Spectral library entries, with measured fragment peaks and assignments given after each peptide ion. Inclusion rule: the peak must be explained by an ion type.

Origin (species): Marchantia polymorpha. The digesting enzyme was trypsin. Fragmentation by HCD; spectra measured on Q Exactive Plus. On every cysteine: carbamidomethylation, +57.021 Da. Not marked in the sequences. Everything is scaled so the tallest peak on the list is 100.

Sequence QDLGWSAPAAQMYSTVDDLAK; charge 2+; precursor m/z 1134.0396
- 101.071: 8 a1
- 129.102: 5 y1-H2O
- 147.112: 6 y1
- 159.091: 31 immonium W
- 169.097: 4 int AP
- 218.149: 6 y2
- 244.088: 12 b2
- 300.154: 4 int DLA
- 329.181: 4 a3
- 340.150: 5 b3-NH3
- 357.177: 13 b3
- 368.192: 6 int PAAQ
- 396.187: 6 b4-H2O
- 397.170: 14 b4-NH3
- 414.196: 10 b4
- 444.224: 8 int LGWS
- 446.259: 6 y4
- 472.217: 6 int DLGW
- 561.283: 7 y5
- 572.279: 13 a5
- 583.247: 13 b5-NH3
- 600.270: 9 b5
- 660.348: 5 y6
- 669.295: 5 b6-H2O
- 670.284: 5 b6-NH3
- 687.304: 6 b6
- 740.332: 12 b7-H2O
- 755.365: 10 y14^2+
- 758.344: 12 b7
- 761.396: 5 y7
- 790.876: 5 y15^2+
- 848.435: 17 y8
- 1011.493: 14 y9
- 1125.027: 12 precursor-H2O^2+
- 1142.538: 15 y10
- 1253.565: 5 y11-NH3
- 1270.604: 11 y11
- 1341.631: 11 y12
- 1412.646: 5 y13
- 1509.721: 100 y14
- 1580.756: 20 y15
- 1667.792: 29 y16
Reliability: confident